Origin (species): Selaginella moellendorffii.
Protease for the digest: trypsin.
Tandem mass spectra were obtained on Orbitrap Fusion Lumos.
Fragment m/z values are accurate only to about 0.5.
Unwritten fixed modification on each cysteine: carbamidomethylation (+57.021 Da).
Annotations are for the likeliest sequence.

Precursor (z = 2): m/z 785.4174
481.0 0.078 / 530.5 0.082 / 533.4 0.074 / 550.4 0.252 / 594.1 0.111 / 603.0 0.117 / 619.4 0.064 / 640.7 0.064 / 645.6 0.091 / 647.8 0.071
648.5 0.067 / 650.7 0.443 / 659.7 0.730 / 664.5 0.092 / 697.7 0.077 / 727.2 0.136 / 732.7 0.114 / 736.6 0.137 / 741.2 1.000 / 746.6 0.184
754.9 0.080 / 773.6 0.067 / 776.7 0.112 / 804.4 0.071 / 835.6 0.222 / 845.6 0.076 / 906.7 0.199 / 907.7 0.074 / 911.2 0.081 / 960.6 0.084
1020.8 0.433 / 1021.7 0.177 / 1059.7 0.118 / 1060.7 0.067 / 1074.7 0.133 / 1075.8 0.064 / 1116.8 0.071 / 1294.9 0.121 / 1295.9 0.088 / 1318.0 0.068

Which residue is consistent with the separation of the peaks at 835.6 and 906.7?
The peaks are 71.1 apart, matching alanine (A) with residue mass 71.0.

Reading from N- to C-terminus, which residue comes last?
Alanine (A)

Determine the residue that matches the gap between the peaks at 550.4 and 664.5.
Measured gap 114.1 versus residue mass 114.0: a match to asparagine (N).

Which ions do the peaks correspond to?
550.4 is y5; 664.5 is y6; 736.6 is b6; 835.6 is b7; 906.7 is b8; 1020.8 is b9; 603.0 is b11²⁺; 1318.0 is b12; 659.7 is b12²⁺; 741.2 is b13²⁺; 533.4 is y5-NH3; 650.7 is b12-H2O²⁺; 776.7 is prec-H2O²⁺; 907.7 is b8 isotope; 1021.7 is b9 isotope

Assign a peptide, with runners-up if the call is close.
KVEEHLVANPSLYA
Reliability: 99%
Next best: none

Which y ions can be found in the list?
y5 and y6.

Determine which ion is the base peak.
Peak at m/z 741.2, assigned b13²⁺: the first 13 residues (KVEEHLVANPSLY), charge 2+.

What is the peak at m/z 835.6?
That's b7 at m/z 835.6, in other words the first 7 residues (KVEEHLV), charge 1+.